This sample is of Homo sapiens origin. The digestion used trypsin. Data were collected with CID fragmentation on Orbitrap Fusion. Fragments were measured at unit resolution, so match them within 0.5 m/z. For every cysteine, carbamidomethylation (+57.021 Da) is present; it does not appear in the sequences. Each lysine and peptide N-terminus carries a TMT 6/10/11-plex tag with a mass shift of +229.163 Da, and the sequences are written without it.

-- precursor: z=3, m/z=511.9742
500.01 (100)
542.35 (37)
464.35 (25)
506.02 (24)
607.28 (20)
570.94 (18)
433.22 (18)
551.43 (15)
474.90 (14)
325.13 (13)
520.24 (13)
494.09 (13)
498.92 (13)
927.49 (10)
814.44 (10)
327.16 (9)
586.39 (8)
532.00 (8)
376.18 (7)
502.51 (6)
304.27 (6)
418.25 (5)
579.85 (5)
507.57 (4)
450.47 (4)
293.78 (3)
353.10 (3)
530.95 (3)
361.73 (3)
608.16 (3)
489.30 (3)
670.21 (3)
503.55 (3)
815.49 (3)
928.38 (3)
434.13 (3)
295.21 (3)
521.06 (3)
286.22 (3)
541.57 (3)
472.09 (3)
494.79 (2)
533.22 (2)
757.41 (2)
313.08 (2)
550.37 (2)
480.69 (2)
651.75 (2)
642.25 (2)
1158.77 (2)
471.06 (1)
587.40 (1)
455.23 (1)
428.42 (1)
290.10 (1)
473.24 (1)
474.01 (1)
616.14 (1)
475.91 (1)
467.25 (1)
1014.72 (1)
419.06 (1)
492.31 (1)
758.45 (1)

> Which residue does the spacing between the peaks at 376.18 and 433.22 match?
Delta = 57.04; match: glycine (G) (residue mass 57.02).

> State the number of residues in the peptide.
Residue count: 10.

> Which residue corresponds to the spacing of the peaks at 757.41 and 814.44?
That is a gap of 57.03, so it matches glycine (G) (residue mass 57.02).

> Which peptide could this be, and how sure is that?
  WLLDGISSGK (0.99)

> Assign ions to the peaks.
y4^2 = 304.27, y1 = 376.18, y2 = 433.22, y2+i = 434.13, b6^2 = 464.35, b7-H2O^2 = 498.92, precursor-H2O^3 = 506.02, y3 = 520.24, y3+i = 521.06, b8-H2O^2 = 542.35, b8^2 = 551.43, b9-H2O^2 = 570.94, b9^2 = 579.85, y4 = 607.28, y4+i = 608.16, b4 = 757.41, b4+i = 758.45, b5 = 814.44, b5+i = 815.49, b6 = 927.49, b6+i = 928.38

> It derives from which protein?
Palmdelphin (PALMD, Q9NP74), residues 50 to 59.

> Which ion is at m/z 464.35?
The annotation at m/z 464.35 is b6^2, which stands for the first 6 residues (WLLDGI), charge 2+.